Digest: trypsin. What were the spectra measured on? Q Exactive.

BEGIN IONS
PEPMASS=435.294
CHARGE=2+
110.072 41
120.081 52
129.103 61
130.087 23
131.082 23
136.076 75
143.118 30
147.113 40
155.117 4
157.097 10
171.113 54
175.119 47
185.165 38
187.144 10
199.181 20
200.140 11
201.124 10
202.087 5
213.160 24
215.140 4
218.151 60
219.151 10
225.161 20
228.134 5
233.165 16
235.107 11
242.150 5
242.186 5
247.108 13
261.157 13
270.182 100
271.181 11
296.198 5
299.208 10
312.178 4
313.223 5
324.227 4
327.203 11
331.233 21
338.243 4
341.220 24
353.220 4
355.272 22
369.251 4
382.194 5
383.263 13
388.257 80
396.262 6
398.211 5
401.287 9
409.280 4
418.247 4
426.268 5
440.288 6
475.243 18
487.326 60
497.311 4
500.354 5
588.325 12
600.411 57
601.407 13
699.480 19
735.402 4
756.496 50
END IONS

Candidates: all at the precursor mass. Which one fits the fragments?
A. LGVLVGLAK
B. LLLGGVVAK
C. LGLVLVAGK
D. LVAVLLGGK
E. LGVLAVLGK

Chosen: A (LGVLVGLAK).

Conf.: firm
Fragment annotation:
* 129.10 = y1-H2O
* 130.09 = y1-NH3
* 143.12 = a2
* 147.11 = y1
* 157.10 = internal-GV
* 171.11 = b2
* 185.17 = internal-VL-CO
* 200.14 = y2-H2O
* 201.12 = y2-NH3
* 213.16 = internal-VL
* 218.15 = y2
* 242.15 = internal-GLA
* 242.19 = a3
* 270.18 = b3
* 313.22 = y3-H2O
* 331.23 = y3
* 341.22 = internal-VGLA
* 355.27 = a4
* 369.25 = internal-GVLV
* 383.26 = b4
* 388.26 = y4
* 487.33 = y5
* 600.41 = y6
* 699.48 = y7
* 756.50 = y8